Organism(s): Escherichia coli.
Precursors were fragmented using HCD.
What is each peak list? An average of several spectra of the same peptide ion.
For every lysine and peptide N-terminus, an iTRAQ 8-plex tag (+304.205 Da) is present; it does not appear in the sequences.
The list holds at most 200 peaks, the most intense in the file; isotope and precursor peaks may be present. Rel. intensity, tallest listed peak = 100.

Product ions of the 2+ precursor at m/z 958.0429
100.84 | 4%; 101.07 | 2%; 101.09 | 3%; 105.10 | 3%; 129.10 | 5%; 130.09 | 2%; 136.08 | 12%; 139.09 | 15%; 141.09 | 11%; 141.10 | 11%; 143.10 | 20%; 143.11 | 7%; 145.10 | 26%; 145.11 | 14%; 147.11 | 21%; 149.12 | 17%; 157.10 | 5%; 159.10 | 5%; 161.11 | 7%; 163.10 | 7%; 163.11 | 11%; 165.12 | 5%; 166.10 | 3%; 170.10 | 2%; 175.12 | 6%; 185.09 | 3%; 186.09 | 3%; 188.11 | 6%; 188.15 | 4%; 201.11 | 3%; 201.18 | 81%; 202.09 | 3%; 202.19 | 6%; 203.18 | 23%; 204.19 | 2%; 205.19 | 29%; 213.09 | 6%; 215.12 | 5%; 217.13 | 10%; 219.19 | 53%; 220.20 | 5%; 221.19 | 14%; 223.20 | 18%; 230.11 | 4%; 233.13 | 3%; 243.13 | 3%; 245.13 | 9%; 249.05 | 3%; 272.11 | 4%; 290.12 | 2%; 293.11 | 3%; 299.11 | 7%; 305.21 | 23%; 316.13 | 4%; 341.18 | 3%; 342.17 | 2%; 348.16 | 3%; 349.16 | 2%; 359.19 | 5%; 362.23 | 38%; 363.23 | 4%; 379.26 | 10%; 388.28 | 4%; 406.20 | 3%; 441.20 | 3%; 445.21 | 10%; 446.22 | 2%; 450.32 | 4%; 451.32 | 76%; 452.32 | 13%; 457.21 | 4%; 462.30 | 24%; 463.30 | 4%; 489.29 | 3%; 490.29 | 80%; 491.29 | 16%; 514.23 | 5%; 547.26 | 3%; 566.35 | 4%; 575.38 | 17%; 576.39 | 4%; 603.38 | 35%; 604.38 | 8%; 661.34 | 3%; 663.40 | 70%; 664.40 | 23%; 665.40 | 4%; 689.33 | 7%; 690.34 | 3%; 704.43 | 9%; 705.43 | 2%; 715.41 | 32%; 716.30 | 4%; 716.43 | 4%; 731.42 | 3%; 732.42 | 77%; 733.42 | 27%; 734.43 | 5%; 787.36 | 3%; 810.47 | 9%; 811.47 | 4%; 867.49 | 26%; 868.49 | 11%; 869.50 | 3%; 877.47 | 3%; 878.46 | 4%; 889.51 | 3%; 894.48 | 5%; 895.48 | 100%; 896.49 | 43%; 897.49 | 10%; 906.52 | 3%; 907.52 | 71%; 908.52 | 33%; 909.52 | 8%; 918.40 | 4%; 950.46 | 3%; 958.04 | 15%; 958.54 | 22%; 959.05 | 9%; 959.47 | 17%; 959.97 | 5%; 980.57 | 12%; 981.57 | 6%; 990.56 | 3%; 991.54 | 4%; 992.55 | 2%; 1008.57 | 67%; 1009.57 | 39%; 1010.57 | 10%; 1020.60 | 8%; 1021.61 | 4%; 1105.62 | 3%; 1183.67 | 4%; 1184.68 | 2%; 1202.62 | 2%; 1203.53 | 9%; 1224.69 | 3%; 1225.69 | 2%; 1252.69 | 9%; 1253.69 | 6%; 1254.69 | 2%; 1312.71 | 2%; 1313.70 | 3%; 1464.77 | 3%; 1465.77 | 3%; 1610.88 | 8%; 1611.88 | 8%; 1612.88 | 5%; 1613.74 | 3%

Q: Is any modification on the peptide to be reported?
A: No, nothing to report.

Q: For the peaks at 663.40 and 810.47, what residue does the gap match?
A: That is a gap of 147.07, so it matches phenylalanine (F) (residue mass 147.07).

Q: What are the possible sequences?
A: GQIEYIPFPDK
Confidence in the match: 99%
Alternative assignments: n/a

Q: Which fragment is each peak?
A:
451.32  y1
566.35  y2
663.40  y3
810.47  y4
907.52  y5
1020.60  y6
1183.67  y7
1312.71  y8
362.23  b1
490.29  b2
603.38  b3
732.42  b4
895.48  b5
1008.57  b6
1105.62  b7
1252.69  b8
1464.77  b10
889.51  y5-H2O
877.47  b5-H2O
878.46  b5-NH3
990.56  b6-H2O
991.54  b6-NH3
462.30  a2
575.38  a3
704.43  a4
867.49  a5
980.57  a6
1224.69  a8
958.04  precursor 2+
185.09  int PD-CO
213.09  int PD
217.13  int PF-CO
243.13  int IE
245.13  int PF
293.11  int EY
406.20  int IEY
457.21  int PFPD
101.07  Q immonium
136.08  Y immonium
305.21  cleaved tag
363.23  b1 isotope
452.32  y1 isotope
463.30  a2 isotope
491.29  b2 isotope
576.39  a3 isotope
604.38  b3 isotope
664.40  y3 isotope
665.40  y3 2nd isotope
705.43  a4 isotope
733.42  b4 isotope
734.43  b4 2nd isotope
811.47  y4 isotope
868.49  a5 isotope
869.50  a5 2nd isotope
896.49  b5 isotope
897.49  b5 2nd isotope
908.52  y5 isotope
909.52  y5 2nd isotope
958.54  precursor 2+ isotope
959.05  precursor 2+ 2nd isotope
981.57  a6 isotope
992.55  b6-NH3 isotope
1009.57  b6 isotope
1010.57  b6 2nd isotope
1021.61  y6 isotope
1184.68  y7 isotope
1225.69  a8 isotope
1253.69  b8 isotope
1254.69  b8 2nd isotope
1313.70  y8 isotope
1465.77  b10 isotope